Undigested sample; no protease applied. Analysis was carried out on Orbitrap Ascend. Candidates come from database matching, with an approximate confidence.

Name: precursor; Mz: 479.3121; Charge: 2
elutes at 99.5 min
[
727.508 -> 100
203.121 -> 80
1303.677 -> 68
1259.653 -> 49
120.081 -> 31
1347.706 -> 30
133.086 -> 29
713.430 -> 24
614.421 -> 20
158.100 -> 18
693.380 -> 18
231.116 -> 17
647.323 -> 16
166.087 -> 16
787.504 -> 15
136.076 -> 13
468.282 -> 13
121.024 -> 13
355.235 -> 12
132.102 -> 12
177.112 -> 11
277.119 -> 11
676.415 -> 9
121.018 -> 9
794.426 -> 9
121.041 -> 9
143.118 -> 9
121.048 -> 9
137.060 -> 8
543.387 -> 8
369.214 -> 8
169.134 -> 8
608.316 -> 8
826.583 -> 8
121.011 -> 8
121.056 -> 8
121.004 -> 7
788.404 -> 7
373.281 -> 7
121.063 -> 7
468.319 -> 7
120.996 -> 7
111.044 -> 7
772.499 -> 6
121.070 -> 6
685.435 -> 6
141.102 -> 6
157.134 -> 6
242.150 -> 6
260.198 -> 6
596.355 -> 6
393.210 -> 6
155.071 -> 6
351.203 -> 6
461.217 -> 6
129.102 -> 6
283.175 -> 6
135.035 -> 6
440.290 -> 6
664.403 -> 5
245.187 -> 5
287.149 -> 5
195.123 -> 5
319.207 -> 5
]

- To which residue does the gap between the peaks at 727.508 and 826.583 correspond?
  Observed difference: 99.075. Matching residue: valine (V). Residue mass: 99.068.

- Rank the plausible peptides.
  MVLAAVLLK
P(correct): 99%

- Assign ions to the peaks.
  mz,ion
129.102,y1-H2O
203.121,a2
231.116,b2
242.150,internal AAV
260.198,y2
355.235,internal VLAA
373.281,y3
543.387,y5
614.421,y6
727.508,y7
826.583,y8